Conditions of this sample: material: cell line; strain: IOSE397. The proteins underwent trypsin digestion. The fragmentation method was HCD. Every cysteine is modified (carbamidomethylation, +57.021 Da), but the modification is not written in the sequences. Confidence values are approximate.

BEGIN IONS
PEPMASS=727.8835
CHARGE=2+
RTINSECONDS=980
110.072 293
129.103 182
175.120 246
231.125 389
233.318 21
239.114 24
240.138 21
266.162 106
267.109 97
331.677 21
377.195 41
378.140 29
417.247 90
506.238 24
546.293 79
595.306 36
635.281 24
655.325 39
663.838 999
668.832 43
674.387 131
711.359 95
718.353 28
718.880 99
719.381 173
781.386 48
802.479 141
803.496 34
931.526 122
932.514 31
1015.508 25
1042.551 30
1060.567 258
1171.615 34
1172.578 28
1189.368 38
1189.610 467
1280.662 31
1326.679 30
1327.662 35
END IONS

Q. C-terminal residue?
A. Residue: arginine (R).

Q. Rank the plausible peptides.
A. KHEEEKKELER
Estimated probability: 0.90

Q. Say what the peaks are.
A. 110.072 [imm(H)]; 175.120 [y1]; 239.114 [internal HE-CO]; 266.162 [b2]; 267.109 [internal HE]; 377.195 [b3-H2O]; 417.247 [y3]; 506.238 [b4-H2O]; 546.293 [y4]; 595.306 [y9²⁺]; 635.281 [b5-H2O]; 655.325 [y10-NH3²⁺]; 663.838 [y10²⁺]; 674.387 [y5]; 718.880 [precursor-H2O²⁺]; 719.381 [precursor-NH3²⁺]; 781.386 [b6]; 802.479 [y6]; 931.526 [y7]; 1042.551 [y8-H2O]; 1060.567 [y8]; 1172.578 [y9-NH3]; 1189.610 [y9]; 1280.662 [b10]; 1326.679 [y10]